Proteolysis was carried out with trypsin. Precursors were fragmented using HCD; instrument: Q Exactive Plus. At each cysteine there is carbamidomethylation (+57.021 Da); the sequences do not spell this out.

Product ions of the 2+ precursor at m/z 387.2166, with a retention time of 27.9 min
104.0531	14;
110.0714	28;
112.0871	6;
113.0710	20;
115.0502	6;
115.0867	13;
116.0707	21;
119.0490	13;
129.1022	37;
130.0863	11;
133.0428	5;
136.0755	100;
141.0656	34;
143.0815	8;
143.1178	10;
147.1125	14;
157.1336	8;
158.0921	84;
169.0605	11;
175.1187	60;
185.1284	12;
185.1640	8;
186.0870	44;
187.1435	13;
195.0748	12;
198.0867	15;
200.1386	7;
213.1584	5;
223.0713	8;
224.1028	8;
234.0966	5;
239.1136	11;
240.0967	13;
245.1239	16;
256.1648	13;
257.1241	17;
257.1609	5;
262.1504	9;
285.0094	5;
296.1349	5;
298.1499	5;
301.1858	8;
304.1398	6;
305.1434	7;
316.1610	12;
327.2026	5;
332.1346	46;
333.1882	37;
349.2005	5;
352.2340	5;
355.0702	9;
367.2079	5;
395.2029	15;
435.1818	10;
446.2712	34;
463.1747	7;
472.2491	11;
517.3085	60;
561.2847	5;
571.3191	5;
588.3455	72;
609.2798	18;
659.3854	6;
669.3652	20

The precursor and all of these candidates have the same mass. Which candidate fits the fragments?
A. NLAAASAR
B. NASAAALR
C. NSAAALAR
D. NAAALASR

D, i.e. NAAALASR. b and y ions matched: 3 for A, 4 for B, 2 for C and 9 for D.

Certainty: 99%
Ions assigned:
mz,ion
158.09,a(2)
588.35,y(6)
175.12,y(1)
517.31,y(5)
186.09,b(2)
333.19,y(3)
446.27,y(4)
257.12,b(3)
245.12,y(2)-NH3
256.16,internal AAL
240.10,b(3)-NH3
115.09,internal AA-CO
316.16,y(3)-NH3
185.13,internal AL
169.06,b(2)-NH3
239.11,b(3)-H2O
262.15,y(2)
143.08,internal AA
157.13,internal AL-CO
659.39,y(7)
112.09,immonium R-NH3
327.20,internal AAAL
571.32,y(6)-NH3